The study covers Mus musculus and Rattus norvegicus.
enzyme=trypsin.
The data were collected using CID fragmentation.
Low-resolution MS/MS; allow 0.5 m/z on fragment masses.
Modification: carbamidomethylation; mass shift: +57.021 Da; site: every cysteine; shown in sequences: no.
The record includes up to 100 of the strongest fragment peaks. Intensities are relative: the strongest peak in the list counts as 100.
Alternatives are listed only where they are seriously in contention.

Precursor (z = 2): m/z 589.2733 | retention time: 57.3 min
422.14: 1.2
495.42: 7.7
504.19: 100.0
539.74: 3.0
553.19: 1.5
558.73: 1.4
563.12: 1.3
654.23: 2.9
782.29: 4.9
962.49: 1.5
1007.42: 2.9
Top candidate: [Acetyl]-MAAMAVGGAGGSR
Reliability: low, 50%
Close rivals: none close
Measured neutral mass: 1176.532 Da
Ion assignments:
y6	504.19